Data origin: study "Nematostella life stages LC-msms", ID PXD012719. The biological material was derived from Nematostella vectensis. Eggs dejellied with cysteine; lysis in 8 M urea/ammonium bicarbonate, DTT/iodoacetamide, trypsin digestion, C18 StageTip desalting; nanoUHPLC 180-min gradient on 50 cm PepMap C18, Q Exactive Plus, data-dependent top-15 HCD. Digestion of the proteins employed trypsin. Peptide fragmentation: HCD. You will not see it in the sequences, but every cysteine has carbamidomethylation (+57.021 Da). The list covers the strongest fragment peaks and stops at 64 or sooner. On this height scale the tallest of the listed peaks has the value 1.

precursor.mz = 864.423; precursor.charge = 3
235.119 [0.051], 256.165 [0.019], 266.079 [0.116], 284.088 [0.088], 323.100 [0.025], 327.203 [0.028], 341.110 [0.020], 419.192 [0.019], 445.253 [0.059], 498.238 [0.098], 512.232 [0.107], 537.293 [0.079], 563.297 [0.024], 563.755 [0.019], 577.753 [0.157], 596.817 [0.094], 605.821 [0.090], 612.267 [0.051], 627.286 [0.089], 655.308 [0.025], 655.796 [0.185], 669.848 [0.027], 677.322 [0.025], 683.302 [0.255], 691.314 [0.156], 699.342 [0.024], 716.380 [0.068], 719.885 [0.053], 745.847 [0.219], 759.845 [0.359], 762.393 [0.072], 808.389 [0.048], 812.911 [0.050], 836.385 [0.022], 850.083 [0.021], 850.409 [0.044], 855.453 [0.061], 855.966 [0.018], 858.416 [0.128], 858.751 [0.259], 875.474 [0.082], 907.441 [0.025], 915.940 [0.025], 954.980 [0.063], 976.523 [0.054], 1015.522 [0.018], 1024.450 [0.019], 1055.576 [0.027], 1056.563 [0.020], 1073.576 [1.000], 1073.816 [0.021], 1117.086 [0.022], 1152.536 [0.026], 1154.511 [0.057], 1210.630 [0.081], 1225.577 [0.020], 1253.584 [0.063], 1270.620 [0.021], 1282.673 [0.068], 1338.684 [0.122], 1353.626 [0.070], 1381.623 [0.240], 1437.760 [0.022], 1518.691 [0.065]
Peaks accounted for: int(HP) = 235.12; b8(2+) = 419.19; b9(2+) = 512.23; y10(2+) = 537.29; y5 = 563.30; b10(2+) = 577.75; y11-18(2+) = 596.82; y11(2+) = 605.82; b5 = 612.27; b11(2+) = 627.29; a6 = 655.31; b12(2+) = 655.80; y13(2+) = 669.85; b6 = 683.30; b13(2+) = 691.31; b14(2+) = 759.85; y7 = 762.39; precursor-18(3+) = 858.42; precursor-17(3+) = 858.75; y8 = 875.47; y18(2+) = 954.98; y9 = 976.52; y10 = 1073.58; y11 = 1210.63; y13 = 1338.68; a13 = 1353.63; b13 = 1381.62; y14 = 1437.76; b14 = 1518.69
Likeliest peptide: RCGTHAPGWMVGAHPTLAQGMVTR
How sure: 0.99
Mods: only the fixed ones | Calculated mass: 2590.2468 Da | Observed mass: 2590.247 Da | Order not fixed by the main ion series: R1-H5, P7-G8, A18-Q19, G20-R24